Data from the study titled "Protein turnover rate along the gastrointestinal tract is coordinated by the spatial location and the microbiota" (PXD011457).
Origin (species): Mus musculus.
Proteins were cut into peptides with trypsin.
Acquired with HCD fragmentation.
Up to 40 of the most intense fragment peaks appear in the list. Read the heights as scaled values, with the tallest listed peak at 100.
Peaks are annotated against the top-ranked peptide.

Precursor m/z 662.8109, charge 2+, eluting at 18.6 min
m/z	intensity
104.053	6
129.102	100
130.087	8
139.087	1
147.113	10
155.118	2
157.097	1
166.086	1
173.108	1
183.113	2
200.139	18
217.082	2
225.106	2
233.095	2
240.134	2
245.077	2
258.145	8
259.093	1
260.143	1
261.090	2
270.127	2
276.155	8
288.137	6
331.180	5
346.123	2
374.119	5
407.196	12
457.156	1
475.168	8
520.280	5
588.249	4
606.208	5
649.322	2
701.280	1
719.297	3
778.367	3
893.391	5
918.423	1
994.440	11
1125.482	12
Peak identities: y1 at 147.113, y2 at 276.155, y3 at 407.196, y4 at 520.280, y5 at 649.322, y6 at 778.367, y7 at 893.391, y8 at 994.440, y9 at 1125.482, b2 at 200.139, b3 at 331.180, b8 at 918.423, y1-H2O at 129.102, y1-NH3 at 130.087, y2-H2O at 258.145, b2-NH3 at 183.113, internal-TD at 217.082, internal-MT at 233.095, internal-DE at 245.077, internal-EE at 259.093, internal-KM at 260.143, internal-ME at 261.090, internal-TDE at 346.123, internal-DEE at 374.119, internal-TDEE at 475.168, imm(M) at 104.053
Match: AKMTDEEIMEK
Est. probability: 0.99
Modified residues: none
Chemical formula: C54H93N13O21S2
Calculated mass: 1323.6050 Da
Error: +1.7 ppm
Backbone bonds with an ion: 9 of 10
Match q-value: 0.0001
From protein: Serine/threonine-protein kinase PAK 2 (Pak2, Q8CIN4)
Taxon: Mus musculus
Stretches of unproven order: A1-K2